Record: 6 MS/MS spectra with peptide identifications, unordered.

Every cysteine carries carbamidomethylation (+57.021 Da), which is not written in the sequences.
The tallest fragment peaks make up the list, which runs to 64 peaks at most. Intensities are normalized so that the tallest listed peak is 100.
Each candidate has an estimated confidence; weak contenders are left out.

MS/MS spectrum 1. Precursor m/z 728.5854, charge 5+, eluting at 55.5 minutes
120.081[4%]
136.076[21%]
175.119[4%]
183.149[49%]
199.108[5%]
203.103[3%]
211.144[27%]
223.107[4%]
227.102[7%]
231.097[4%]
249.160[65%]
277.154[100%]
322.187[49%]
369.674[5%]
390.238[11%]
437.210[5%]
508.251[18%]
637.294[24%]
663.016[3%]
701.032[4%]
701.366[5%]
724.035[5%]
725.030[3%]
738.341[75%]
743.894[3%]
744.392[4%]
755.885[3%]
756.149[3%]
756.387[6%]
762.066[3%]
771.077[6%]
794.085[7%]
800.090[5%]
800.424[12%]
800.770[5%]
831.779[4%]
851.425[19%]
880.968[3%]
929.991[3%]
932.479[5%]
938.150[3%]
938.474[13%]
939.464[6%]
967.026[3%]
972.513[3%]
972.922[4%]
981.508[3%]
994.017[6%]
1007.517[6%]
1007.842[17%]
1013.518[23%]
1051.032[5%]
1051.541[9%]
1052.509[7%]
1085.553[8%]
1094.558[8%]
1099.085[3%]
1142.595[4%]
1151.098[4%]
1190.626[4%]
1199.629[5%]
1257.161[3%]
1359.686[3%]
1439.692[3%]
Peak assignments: 175.119 -> y1 | 322.187 -> y2 | 437.210 -> y3 | 508.251 -> y4 | 637.294 -> y5 | 738.341 -> y6 | 369.674 -> y6++ | 851.425 -> y7 | 1052.509 -> y9 | 938.150 -> y25+++ | 1013.518 -> y27+++ | 277.154 -> b2 | 390.238 -> b3 | 249.160 -> a2 | 183.149 -> IP-CO internal | 199.108 -> PE-CO internal | 203.103 -> TT internal | 211.144 -> IP internal | 227.102 -> PE internal | 231.097 -> TE internal | 120.081 -> Imm-F | 136.076 -> Imm-Y
ID: IYIPLPEPHARAAMFKLHLGTTQNSLTEADFR via the M+1 peak (90%)
Monoisotopic mass: 3636.8875 Da; Source protein: Vacuolar protein sorting-associated protein 4B (VPS4B, O75351)

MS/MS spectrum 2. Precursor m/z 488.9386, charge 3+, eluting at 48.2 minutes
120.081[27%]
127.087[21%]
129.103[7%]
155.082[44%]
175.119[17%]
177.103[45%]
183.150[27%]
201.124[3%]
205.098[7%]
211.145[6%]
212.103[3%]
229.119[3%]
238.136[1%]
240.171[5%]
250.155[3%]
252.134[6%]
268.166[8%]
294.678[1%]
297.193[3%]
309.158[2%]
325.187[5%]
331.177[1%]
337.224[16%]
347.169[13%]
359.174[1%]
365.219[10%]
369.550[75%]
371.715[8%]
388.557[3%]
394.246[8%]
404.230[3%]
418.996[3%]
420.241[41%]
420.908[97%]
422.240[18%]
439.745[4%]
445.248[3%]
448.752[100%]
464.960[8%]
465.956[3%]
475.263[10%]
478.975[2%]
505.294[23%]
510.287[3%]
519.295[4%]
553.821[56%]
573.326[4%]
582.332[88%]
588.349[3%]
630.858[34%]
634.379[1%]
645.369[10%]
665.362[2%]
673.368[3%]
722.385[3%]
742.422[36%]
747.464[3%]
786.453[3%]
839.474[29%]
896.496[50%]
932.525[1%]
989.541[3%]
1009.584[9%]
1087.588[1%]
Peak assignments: 175.119 -> y1 | 347.169 -> y3 | 475.263 -> y4 | 238.136 -> y4++ | 588.349 -> y5 | 294.678 -> y5++ | 645.369 -> y6 | 742.422 -> y7 | 371.715 -> y7++ | 839.474 -> y8 | 420.241 -> y8++ | 896.496 -> y9 | 448.752 -> y9++ | 1009.584 -> y10 | 505.294 -> y10++ | 553.821 -> y11++ | 582.332 -> y12++ | 388.557 -> y12+++ | 630.858 -> y13++ | 420.908 -> y13+++ | 205.098 -> b2 | 359.174 -> b4 | 439.745 -> y9-H2O++ | 573.326 -> y12-H2O++ | 177.103 -> a2 | 331.177 -> a4 | 127.087 -> PG-CO internal | 155.082 -> PG internal | 183.150 -> PI-CO internal | 211.145 -> PI internal | 252.134 -> PGP internal | 268.166 -> GPI internal | 309.158 -> GPPG internal | 325.187 -> GPIG internal | 365.219 -> PGPI internal | 422.240 -> PGPIG internal | 519.295 -> PGPIGP internal | 120.081 -> Imm-F
ID: GFPGPIGPPGLKGDR (99%)
Monoisotopic mass: 1463.7885 Da; Source protein: Macrophage scavenger receptor types I and II (MSR1, P21757)

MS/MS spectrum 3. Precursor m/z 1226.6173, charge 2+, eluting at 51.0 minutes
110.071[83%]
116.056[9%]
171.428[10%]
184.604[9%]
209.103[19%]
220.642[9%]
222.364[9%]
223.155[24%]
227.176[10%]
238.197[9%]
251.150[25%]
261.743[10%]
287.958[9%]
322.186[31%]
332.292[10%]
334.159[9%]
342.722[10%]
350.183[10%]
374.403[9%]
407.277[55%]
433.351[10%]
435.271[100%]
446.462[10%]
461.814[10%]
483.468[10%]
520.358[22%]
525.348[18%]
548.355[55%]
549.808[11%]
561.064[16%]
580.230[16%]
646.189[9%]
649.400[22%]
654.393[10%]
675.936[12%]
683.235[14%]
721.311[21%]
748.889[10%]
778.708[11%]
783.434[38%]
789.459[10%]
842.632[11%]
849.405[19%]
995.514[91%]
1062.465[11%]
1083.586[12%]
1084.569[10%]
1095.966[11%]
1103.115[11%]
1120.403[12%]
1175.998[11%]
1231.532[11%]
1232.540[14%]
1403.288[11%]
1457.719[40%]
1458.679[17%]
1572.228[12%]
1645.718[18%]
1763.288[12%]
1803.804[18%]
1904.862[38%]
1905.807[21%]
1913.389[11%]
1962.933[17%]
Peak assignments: 525.348 -> y4 | 654.393 -> y5 | 783.434 -> y6 | 995.514 -> y8 | 1803.804 -> y15 | 1904.862 -> y16 | 227.176 -> b2 | 435.271 -> b4 | 548.355 -> b5 | 649.400 -> b6 | 1083.586 -> b10 | 1457.719 -> b13 | 789.459 -> b8-H2O | 407.277 -> a4 | 520.358 -> a5 | 209.103 -> AH internal | 223.155 -> HL-CO internal | 251.150 -> HL internal | 322.186 -> LAH internal | 721.311 -> PDEEHL internal | 110.071 -> Imm-H
ID: ILAHLTGTEFMQDPDEEHLKK (90%)
Monoisotopic mass: 2451.2104 Da; Source protein: PDZ and LIM domain protein 7 (PDLIM7, Q9NR12)

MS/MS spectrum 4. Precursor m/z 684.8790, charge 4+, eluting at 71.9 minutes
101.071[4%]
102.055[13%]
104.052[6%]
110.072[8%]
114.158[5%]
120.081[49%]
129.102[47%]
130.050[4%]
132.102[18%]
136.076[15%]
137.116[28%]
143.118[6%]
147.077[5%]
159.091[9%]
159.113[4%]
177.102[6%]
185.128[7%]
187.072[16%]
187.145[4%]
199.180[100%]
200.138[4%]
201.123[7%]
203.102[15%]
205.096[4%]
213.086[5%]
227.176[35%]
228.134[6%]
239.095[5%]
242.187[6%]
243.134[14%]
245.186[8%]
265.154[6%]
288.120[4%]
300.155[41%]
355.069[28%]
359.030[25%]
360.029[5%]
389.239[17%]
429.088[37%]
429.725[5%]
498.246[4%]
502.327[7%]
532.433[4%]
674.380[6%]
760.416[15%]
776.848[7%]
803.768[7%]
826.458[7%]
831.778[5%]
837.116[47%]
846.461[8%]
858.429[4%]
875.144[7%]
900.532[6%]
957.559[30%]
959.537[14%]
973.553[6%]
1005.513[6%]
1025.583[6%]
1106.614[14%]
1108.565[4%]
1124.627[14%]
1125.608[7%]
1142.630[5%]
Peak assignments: 846.461 -> y7 | 959.537 -> y8 | 1106.614 -> y9 | 674.380 -> y11++ | 973.553 -> y17++ | 760.416 -> y20+++ | 837.116 -> y22+++ | 227.176 -> b2 | 199.180 -> a2 | 288.120 -> TEG internal | 101.071 -> Imm-Q | 102.055 -> Imm-E | 120.081 -> Imm-F
ID: IITEGFEAAKEKALQFLEEVKVSR via the M+1 peak (90%)
Monoisotopic mass: 2734.4905 Da; Source protein: T-complex protein 1 subunit zeta (CCT6A, P40227)

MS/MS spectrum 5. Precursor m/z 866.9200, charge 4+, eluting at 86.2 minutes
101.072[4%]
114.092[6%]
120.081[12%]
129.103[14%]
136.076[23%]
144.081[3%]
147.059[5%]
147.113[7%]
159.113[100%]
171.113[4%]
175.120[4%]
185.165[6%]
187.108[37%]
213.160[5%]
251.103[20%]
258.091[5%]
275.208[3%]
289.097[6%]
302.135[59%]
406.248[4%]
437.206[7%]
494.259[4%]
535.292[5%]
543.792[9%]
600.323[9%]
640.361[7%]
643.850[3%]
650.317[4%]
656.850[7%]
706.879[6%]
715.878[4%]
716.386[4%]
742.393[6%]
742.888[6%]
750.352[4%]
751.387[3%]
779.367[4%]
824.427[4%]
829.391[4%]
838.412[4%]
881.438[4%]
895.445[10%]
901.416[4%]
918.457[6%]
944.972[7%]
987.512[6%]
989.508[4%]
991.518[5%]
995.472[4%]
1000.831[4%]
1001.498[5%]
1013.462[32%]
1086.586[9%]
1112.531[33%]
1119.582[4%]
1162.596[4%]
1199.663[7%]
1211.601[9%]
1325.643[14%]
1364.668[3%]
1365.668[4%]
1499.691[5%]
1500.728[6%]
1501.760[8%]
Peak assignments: 147.113 -> y1 | 275.208 -> y2 | 406.248 -> y3 | 535.292 -> y4 | 650.317 -> y5 | 779.367 -> y6 | 1013.462 -> y8 | 1112.531 -> y9 | 1211.601 -> y10 | 1325.643 -> y11 | 129.103 -> y1-H2O | 640.361 -> PCLLR internal | 120.081 -> Imm-F | 136.076 -> Imm-Y
ID: [+43.0058]-SVDYPCLLRPSYVLSGSAMNVVFSEDEMKK (90%)
Monoisotopic mass: 3463.6462 Da; Source protein: Carbamoyl-phosphate synthase [ammonia], mitochondrial (CPS1, P31327)

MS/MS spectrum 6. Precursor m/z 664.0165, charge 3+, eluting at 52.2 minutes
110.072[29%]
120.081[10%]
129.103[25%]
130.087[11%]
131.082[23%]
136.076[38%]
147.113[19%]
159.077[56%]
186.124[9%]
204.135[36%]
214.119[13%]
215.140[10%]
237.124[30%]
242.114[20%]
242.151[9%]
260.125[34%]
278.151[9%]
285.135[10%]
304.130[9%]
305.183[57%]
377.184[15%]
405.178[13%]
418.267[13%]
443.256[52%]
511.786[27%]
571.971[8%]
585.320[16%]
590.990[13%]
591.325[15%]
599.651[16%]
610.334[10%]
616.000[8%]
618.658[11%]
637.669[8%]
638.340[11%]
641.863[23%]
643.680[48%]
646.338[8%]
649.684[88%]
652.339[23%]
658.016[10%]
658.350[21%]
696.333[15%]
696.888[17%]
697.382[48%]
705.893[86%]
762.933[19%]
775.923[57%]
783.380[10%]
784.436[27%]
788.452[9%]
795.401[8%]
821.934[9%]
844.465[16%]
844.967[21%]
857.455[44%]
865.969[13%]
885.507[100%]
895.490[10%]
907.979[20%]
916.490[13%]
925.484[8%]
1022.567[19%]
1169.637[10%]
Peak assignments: 147.113 -> y1 | 204.135 -> y2 | 305.183 -> y3 | 418.267 -> y4 | 788.452 -> y7 | 885.507 -> y8 | 443.256 -> y8++ | 1022.567 -> y9 | 511.786 -> y9++ | 1169.637 -> y10 | 585.320 -> y10++ | 641.863 -> y11++ | 705.893 -> y12++ | 784.436 -> y13++ | 865.969 -> y14++ | 916.490 -> y15++ | 159.077 -> b2 | 260.125 -> b3 | 129.103 -> y1-H2O | 130.087 -> y1-NH3 | 186.124 -> y2-H2O | 696.888 -> y12-H2O++ | 697.382 -> y12-NH3++ | 775.923 -> y13-NH3++ | 857.455 -> y14-NH3++ | 907.979 -> y15-NH3++ | 242.114 -> b3-H2O | 405.178 -> b4-H2O | 131.082 -> a2 | 658.016 -> prec-H2O+++ | 658.350 -> prec-NH3+++ | 215.140 -> IT internal | 242.151 -> QL internal | 285.135 -> FH internal | 110.072 -> Imm-H | 120.081 -> Imm-F | 136.076 -> Imm-Y
ID: TGTYR[+0.9840]QLFHPEQLITGK (95%)
Monoisotopic mass: 1989.0320 Da

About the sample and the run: Organism of origin: Homo sapiens. Protease: trypsin. Fragmentation mode: HCD.